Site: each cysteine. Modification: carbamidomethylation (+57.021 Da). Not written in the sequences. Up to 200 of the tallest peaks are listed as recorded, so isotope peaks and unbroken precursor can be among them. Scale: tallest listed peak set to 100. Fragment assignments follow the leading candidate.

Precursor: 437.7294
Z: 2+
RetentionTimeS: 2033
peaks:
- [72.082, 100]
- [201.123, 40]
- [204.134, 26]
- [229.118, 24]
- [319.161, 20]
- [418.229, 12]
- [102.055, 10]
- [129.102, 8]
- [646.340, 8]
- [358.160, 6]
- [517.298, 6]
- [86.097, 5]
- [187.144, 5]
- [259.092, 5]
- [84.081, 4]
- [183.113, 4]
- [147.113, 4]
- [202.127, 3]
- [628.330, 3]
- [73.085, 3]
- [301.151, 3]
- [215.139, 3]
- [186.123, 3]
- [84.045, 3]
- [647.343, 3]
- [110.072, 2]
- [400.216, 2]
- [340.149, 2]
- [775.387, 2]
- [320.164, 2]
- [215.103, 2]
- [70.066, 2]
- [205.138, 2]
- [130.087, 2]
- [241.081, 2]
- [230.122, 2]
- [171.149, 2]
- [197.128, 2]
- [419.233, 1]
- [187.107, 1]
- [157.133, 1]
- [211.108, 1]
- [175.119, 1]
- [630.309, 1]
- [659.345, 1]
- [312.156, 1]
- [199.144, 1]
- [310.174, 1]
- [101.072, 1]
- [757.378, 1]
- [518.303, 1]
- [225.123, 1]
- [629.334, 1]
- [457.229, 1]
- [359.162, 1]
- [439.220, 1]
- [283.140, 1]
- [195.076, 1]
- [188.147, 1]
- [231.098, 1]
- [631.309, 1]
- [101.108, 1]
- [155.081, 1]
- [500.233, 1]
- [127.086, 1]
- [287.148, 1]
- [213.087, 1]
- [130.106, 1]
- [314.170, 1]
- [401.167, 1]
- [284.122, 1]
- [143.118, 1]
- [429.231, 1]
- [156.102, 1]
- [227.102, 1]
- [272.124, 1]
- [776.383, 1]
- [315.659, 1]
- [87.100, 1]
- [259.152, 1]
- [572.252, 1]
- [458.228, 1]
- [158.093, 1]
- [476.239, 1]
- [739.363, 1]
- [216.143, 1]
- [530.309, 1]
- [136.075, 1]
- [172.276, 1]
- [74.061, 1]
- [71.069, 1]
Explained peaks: [(72.082, "immonium V"), (73.085, "immonium V+i"), (84.045, "immonium E-H2O"), (84.081, "immonium K-NH3"), (101.108, "immonium K"), (102.055, "immonium E"), (129.102, "y(1)-H2O"), (130.087, "y(1)-NH3"), (130.106, "y(1)-H2O+i"), (147.113, "y(1)"), (171.149, "internal-VV-CO"), (186.123, "y(2)-H2O"), (187.107, "y(2)-NH3"), (199.144, "internal-VV"), (201.123, "a(2)"), (202.127, "a(2)+i"), (204.134, "y(2)"), (205.138, "y(2)+i"), (211.108, "b(2)-H2O"), (215.103, "internal-VD"), (229.118, "b(2)"), (230.122, "b(2)+i"), (231.098, "internal-EE-CO"), (241.081, "internal-EE-H2O"), (259.092, "internal-EE"), (259.152, "y(5)²⁺"), (272.124, "internal-VDG"), (301.151, "y(3)-H2O"), (314.170, "internal-VVD"), (319.161, "y(3)"), (320.164, "y(3)+i"), (340.149, "b(3)-H2O"), (358.160, "b(3)"), (359.162, "b(3)+i"), (400.216, "y(4)-H2O"), (418.229, "y(4)"), (419.233, "y(4)+i"), (429.231, "a(4)"), (457.229, "b(4)"), (517.298, "y(5)"), (518.303, "y(5)+i"), (628.330, "y(6)-H2O"), (629.334, "y(6)-H2O+i"), (646.340, "y(6)"), (647.343, "y(6)+i"), (757.378, "y(7)-H2O"), (775.387, "y(7)")]
Interpretation: VEEVVDGK
Est. probability: 99%
Mods: none
Calculated mass: 873.4444 Da
Mass error: -0.1 ppm
Explained intensity: 88%
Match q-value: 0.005
Measured neutral mass: 873.444 Da
Termini: one end was not made by the enzyme

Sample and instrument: Sample species: Danio rerio. Digestion was done with trypsin. Spectra from Q Exactive.